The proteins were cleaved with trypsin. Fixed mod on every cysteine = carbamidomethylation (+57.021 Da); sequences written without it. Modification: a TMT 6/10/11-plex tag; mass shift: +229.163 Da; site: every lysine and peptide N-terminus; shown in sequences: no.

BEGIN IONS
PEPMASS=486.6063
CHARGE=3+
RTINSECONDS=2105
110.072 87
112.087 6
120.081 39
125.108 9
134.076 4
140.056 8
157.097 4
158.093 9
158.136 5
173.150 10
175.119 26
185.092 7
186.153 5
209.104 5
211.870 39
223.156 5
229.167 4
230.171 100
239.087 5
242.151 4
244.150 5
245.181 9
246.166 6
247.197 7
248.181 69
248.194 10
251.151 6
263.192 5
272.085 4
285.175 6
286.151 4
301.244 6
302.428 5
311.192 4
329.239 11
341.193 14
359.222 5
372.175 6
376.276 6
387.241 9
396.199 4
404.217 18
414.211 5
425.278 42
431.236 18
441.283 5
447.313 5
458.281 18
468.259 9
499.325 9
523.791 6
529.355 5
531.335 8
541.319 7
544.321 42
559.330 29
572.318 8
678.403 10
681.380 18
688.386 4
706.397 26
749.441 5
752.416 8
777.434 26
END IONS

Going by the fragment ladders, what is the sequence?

The uncharged mass of the precursor at m/z 486.6063 (3+) is 1456.797 Da.

From a start of water plus a proton (19.018), the y ions read from the C-terminal end:
y1 175.119: +156.101 = R
y3 431.236: +256.117 = tentatively Q + Q
y4 544.321: +113.085 = L/I
y5 681.380: +137.059 = H
y6 752.416: +71.036 = A
Taking the last y ion from MH+ leaves 705.39 = a gap, left open

b series, N-terminal residue first, counted from a proton (1.007):
b1 329.239: +328.232 = V with the terminal +229.16
b2 458.281: +129.042 = E
b3 559.330: +101.049 = T
b4 706.397: +147.067 = F
b5 777.434: +71.037 = A

Result: VETFAHL<gap 256.117>R, incomplete where a mass is shown. I and L are not distinguished.

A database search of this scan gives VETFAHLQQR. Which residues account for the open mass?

QQ weighs 256.117, for the gap of 256.117.
Whole peptide: calculated 1456.799 Da, measured 1456.797.

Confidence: near certain, 99%
Annotated peaks: 110.072 is immonium H | 112.087 is immonium R-NH3 | 120.081 is immonium F | 158.093 is y1-NH3 | 175.119 is y1 | 209.104 is internal AH | 223.156 is internal HL-CO | 230.171 is cleaved tag | 242.151 is internal LQ | 251.151 is internal HL | 286.151 is y2-NH3 | 301.244 is a1 | 329.239 is b1 | 341.193 is y5²⁺ | 414.211 is y3-NH3 | 431.236 is y3 | 458.281 is b2 | 531.335 is a3 | 541.319 is b3-H2O | 544.321 is y4 | 559.330 is b3 | 678.403 is a4 | 681.380 is y5 | 688.386 is b4-H2O | 706.397 is b4 | 749.441 is a5 | 752.416 is y6 | 777.434 is b5